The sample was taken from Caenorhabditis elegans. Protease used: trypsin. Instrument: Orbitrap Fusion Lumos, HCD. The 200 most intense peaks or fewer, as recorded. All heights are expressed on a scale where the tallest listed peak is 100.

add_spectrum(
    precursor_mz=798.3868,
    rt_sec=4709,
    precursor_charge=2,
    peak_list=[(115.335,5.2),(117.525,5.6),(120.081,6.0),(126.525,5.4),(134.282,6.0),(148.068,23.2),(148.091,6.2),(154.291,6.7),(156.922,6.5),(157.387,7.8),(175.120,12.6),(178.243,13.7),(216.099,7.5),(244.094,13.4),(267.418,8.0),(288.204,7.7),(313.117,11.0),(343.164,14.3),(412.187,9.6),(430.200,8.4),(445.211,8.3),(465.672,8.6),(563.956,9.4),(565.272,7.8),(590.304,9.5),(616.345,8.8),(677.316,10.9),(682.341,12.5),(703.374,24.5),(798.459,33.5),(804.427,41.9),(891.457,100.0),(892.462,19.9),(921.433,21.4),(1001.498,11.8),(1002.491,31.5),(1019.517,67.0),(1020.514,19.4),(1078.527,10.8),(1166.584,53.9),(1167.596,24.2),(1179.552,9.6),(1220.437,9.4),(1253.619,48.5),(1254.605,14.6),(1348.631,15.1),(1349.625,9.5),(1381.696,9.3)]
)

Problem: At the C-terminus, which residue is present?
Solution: Arginine (R).

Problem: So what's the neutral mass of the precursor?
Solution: Taking the proton mass 1.00728 off the m/z and then multiplying by 2 gives 1594.759 Da.

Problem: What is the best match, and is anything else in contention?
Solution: VDQSFQSTSNDVIR
ID confidence: 0.99

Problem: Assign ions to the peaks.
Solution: {"120.081": "imm. F", "175.120": "y1", "216.099": "internal-QS", "244.094": "internal-DQ", "288.204": "y2", "343.164": "b3", "412.187": "b4-H2O", "430.200": "b4", "616.345": "y5", "682.341": "y12-H2O^2", "703.374": "y6", "804.427": "y7", "891.457": "y8", "892.462": "y8 isotope", "1001.498": "y9-H2O", "1002.491": "y9-NH3", "1019.517": "y9", "1020.514": "y9 isotope", "1166.584": "y10", "1167.596": "y10 isotope", "1253.619": "y11"}